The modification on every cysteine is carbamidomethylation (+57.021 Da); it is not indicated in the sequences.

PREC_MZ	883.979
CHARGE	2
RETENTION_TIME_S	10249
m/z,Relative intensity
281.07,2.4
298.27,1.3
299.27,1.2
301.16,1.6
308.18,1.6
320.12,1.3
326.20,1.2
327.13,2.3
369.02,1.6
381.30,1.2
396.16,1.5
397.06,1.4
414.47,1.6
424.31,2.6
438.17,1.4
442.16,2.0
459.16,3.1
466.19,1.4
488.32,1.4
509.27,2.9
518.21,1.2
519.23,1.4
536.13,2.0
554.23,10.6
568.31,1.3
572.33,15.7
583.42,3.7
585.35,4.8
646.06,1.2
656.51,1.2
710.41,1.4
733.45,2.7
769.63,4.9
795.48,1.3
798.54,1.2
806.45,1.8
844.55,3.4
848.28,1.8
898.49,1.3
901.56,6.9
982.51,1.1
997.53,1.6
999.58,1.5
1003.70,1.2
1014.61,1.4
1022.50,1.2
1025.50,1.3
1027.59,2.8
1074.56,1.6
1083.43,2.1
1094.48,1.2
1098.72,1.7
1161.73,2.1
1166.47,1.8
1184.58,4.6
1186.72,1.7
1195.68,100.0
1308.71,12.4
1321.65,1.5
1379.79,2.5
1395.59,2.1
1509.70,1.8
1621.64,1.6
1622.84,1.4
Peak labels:
m/z 442.16: b5-NH3
m/z 459.16: b5
m/z 554.23: b6-H2O
m/z 572.33: b6
m/z 583.42: y5
m/z 769.63: y6
m/z 1027.59: y8
m/z 1184.58: b11
m/z 1195.68: y10
m/z 1308.71: y11
m/z 1379.79: y12
Candidate peptides:
1. DANSALPAEEWPLLLK | almost certain
Measured neutral mass: 1765.943 Da; Order not shown by the fragments: D1-S4, P7-A8, P12-K16

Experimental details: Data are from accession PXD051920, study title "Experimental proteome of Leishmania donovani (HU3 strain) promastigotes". The origin of the sample is Leishmania donovani. Mid-log promastigotes lysed in SDS/urea buffer; S-Trap trypsin digestion or short-run SDS-PAGE in-gel digestion with trypsin or chymotrypsin; C18 desalting; nanoLC (180 min gradient, C18) on LTQ-Orbitrap Velos Pro, top-20 DDA with dynamic exclusion. Cleaved with trypsin. The mass spectrometer used for acquisition was LTQ Orbitrap Velos. Expect fragment mass errors of up to 0.5 m/z.